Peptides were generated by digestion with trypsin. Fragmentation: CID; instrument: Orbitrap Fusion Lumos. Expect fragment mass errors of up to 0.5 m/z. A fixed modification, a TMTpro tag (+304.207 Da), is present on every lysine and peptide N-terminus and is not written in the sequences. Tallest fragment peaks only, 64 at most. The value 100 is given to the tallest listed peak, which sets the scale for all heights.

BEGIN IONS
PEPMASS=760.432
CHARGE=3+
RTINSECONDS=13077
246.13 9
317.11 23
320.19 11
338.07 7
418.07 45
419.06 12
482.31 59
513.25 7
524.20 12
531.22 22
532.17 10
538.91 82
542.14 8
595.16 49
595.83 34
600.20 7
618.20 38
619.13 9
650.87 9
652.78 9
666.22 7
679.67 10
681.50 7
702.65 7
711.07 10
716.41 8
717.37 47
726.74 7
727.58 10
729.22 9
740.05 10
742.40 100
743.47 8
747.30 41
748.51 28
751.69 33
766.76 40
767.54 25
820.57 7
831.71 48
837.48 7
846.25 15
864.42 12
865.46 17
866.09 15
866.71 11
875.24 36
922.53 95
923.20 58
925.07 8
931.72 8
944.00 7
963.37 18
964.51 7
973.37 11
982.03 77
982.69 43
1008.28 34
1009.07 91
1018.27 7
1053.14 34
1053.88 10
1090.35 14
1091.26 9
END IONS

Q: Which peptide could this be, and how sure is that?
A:
1) EALVFVLIDEVESLTAAR (0.99)

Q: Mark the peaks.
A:
- y2+, 246.13
- y3+, 317.11
- y4+, 418.07
- y4+ M+1, 419.06
- y5-H2O+, 513.25
- y5+, 531.22
- y5+ M+1, 532.17
- y6+, 618.20
- y6+ M+1, 619.13
- b9++, 652.78
- b4+ or b10++, 717.37
- y7-H2O+, 729.22
- y7+, 747.30
- b11++, 766.76
- y15++ or b12++, 831.71
- b5+, 864.42
- b13-H2O++, 866.09
- b13++, 875.24
- b14-H2O++, 922.53
- b14++, 931.72
- b6+, 963.37
- b6+ M+1, 964.51
- b15++, 982.03
- b17++, 1053.14
- y10+, 1090.35
- y10+ M+1, 1091.26

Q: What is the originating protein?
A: Pachytene checkpoint protein 2 homolog (Trip13, Q3UA06), residues 244 to 261.

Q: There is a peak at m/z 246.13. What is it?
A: You are looking at y2+ at m/z 246.13, which corresponds to the last 2 residues (AR), charge 1+.

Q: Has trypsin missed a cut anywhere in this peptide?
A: None present.

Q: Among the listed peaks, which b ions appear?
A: b5, b6, b9, b11, b13, b14, b15 and b17.